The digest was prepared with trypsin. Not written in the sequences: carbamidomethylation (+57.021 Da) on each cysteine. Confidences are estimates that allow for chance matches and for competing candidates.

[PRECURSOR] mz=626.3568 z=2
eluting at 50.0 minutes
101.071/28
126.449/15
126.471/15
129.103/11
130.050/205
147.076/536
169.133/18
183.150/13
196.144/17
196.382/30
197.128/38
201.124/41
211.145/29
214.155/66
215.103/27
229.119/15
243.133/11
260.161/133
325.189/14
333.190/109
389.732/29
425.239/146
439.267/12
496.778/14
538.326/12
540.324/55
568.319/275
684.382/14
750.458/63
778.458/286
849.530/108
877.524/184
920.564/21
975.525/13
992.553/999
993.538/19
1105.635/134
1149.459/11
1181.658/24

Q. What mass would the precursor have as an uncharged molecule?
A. A neutral mass of 1250.699 Da follows from (m/z − 1.00728) × 2.

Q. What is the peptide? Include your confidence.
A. RPSVGAPLVDIQ
How sure: 99%

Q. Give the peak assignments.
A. Q immonium 101.071, y(1)-NH3+ 130.050, y(1)+ 147.076, internal PL-CO 183.150, internal DI-CO 201.124, internal PL 211.145, internal VD 215.103, internal DI 229.119, y(2)-NH3+ 243.133, y(2)+ 260.161, internal VGAP 325.189, b(7)++ 333.190, b(8)++ 389.732, internal PLVD 425.239, b(9)++ 439.267, b(10)++ 496.778, internal PLVDI 538.326, a(6)+ 540.324, b(6)+ 568.319, a(8)+ 750.458, b(8)+ 778.458, a(9)+ 849.530, b(9)+ 877.524, b(10)-NH3+ 975.525, b(10)+ 992.553, b(11)+ 1105.635

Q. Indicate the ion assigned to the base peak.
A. The ion at m/z 992.553 is b(10)+, corresponding to the first 10 residues (RPSVGAPLVD), charge 1+.

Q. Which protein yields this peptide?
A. Alpha-1,4 glucan phosphorylase (SMACR_09126, A0A8S8ZGG3), residues 15 to 26.

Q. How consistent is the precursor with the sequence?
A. We calculate m/z 626.3564, so the error is +0.6 ppm.